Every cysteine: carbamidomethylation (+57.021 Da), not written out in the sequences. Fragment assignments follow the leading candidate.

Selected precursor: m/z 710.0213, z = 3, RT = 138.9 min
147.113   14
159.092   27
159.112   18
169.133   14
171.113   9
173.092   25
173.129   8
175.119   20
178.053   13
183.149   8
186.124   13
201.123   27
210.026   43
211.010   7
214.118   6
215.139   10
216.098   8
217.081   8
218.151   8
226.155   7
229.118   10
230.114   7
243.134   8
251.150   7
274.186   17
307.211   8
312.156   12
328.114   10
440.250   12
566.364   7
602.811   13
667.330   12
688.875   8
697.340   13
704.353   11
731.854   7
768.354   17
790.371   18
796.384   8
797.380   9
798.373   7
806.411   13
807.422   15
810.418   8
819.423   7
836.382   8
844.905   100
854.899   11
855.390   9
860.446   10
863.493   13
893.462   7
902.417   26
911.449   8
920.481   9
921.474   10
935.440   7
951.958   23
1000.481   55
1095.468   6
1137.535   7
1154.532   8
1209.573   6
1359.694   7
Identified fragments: 175.119 [y1+ +R]; 274.186 [y2+ +V]; 935.440 [y7+]; 602.811 [y9++ +LR]; 667.330 [y10++ +E]; 731.854 [y11++ +E]; 796.384 [y12++ +E]; 844.905 [y13++ +P]; 902.417 [y14++ +D]; 951.958 [y15++ +V]; 1000.481 [y16++ +P]; 226.155 [b2+ +KP]; 440.250 [b4+ +VD]; 836.382 [y13-NH3++]; 307.211 [b3-H2O+]; 790.371 [b13-H2O++]; 854.899 [b14-NH3++]; 704.353 [p-NH3+++]; 201.123 [internal EV-CO]; 215.139 [internal EL-CO]; 216.098 [internal SQ]; 229.118 [internal EV]; 243.134 [internal EL]; 312.156 [internal PVD]; 159.092 [imm W]
First choice: KPVDPEEELRWMSQEVR, 99%
Molecular formula: C92H146N26O30S
Mass error: +0.1 ppm
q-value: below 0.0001
Order not fixed by the main ion series: L9-R10, W11-E15

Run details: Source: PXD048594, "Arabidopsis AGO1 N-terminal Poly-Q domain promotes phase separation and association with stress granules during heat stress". The biological source of the sample is Arabidopsis thaliana. Sample details: material: seedlings, GFP immunoprecipitate. Proteolytic enzyme: trypsin. The instrument used was Q Exactive Plus.